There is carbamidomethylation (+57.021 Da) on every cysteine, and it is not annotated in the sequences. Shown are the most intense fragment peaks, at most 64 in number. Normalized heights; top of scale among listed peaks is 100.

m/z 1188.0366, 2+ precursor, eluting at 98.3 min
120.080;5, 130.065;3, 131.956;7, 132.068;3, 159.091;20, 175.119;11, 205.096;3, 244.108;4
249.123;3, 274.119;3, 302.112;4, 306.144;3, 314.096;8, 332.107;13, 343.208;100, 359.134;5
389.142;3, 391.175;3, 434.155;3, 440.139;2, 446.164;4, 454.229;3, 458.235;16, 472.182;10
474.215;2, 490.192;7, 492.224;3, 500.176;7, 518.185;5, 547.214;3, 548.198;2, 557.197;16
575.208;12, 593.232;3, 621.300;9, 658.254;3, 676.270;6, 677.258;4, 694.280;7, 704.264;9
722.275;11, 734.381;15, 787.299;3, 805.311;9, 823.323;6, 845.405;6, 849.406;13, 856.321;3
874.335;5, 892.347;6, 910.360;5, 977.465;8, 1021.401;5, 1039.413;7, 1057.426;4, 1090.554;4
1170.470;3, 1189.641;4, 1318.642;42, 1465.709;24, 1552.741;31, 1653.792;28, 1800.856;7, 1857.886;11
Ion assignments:
y1 +R 175.119
y3 +PA 343.208
y4 +D 458.235
y5 +Y 621.300
y6 +L 734.381
y7 +D 849.406
y8 +Q 977.465
y9 +L 1090.554
y11 +MP 1318.642
y12 +F 1465.709
y13 +S 1552.741
y14 +T 1653.792
y15 +F 1800.856
y16 +G 1857.886
b3 +ESD 332.107
b4 +W 518.185
b5 +G 575.208
b6 +F 722.275
b7 +T 823.323
b8 +S 910.360
b9 +F 1057.426
b3-H2O 314.096
b4-H2O 500.176
b5-H2O 557.197
b6-H2O 704.264
b7-H2O 805.311
b8-H2O 892.347
b9-H2O 1039.413
a4 490.192
a5 547.214
a6 694.280
int GF 205.096
int WG 244.108
int FT 249.123
int DW-CO 274.119
int DW 302.112
int GFT 306.144
int DWG 359.134
int SDW 389.142
int WGF 391.175
int SDWG 446.164
int PLQD 454.229
int WGFT 492.224
immonium F 120.080
immonium W 159.091
Putative IDs:
  ESDWGFTSFMPLQDLYDPAR (99%)
PTMs: none | Chemical formula: C108H151N25O34S | Calculated mass: 2374.0576 Da | Intensity explained: 87% | Cleavages seen: 15 of 19 | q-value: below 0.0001 | Neutral mass: 2374.059 Da

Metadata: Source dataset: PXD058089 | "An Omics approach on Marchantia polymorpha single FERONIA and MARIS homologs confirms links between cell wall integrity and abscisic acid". The sample was obtained from Marchantia polymorpha. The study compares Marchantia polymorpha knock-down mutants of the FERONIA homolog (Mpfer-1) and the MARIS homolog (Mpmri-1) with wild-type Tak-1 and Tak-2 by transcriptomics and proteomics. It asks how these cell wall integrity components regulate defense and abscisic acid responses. The sample: run type: fraction series; material: thallus with rhizoids; pooled conditions: Tak-1, Tak-2, Mpfer-1, Mpmri-1; extract: strong cation exchange fractionation; fraction: SCX fraction 8. Proteins were cut into peptides with trypsin. Measured on Q Exactive Plus (HCD).